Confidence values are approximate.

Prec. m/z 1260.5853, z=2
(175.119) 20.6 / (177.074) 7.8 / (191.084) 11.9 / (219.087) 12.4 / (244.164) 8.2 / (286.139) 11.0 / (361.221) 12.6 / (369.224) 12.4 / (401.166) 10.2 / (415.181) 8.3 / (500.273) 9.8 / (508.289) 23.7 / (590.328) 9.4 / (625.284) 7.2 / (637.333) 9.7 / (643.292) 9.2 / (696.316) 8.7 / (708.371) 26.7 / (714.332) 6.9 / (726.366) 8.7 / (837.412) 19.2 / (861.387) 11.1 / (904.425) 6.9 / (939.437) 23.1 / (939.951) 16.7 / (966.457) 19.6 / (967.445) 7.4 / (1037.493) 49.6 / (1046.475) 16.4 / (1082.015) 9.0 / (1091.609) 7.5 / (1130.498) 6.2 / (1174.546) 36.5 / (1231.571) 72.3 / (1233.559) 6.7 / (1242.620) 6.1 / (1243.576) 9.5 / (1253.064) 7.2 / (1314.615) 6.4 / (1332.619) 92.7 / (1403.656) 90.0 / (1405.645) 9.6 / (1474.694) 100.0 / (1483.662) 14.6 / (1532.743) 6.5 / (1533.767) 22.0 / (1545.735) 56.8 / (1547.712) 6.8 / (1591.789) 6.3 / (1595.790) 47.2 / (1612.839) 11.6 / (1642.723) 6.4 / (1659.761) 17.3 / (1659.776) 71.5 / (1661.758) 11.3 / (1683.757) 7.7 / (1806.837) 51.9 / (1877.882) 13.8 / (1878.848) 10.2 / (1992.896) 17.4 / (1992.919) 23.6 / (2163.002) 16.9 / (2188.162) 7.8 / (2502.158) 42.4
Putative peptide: LEDGLDAFNAAATGHAEEAEFSVR (high)
Elemental formula: C108H162N30O40
Error: -0.2 ppm
Bond coverage: 20 of 23
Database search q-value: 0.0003
Taxon: Streptomyces rimosus
Peak assignments:
  175.119 y1+
  286.139 int(DGL)
  361.221 y3+
  401.166 int(DGLD)
  415.181 b4+
  508.289 y4+
  625.284 b6-H2O+
  637.333 y5+
  643.292 b6+
  696.316 b7-H2O+
  708.371 y6+
  714.332 b7+
  837.412 y7+
  861.387 b8+
  939.437 y18++
  966.457 y8+
  1037.493 y9+
  1046.475 b10+
  1082.015 y21++
  1130.498 y22-H2O++
  1174.546 y10+
  1231.571 y11+
  1314.615 y12-H2O+
  1332.619 y12+
  1403.656 y13+
  1474.694 y14+
  1483.662 b15+
  1545.735 y15+
  1642.723 y16-NH3+
  1659.776 y16+
  1683.757 b17+
  1806.837 y17+
  1877.882 y18+
  1992.896 y19+
  2163.002 y21+

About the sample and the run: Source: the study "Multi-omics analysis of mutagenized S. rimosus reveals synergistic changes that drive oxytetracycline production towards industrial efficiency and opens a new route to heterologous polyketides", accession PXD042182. This sample is of Streptomyces rimosus subsp. rimosus origin. Peptides were produced with trypsin as the protease. The mass spectrometer was Q Exactive HF. These are deconvoluted peaks, so an ion of higher charge, the precursor included, can appear at its 1+ m/z.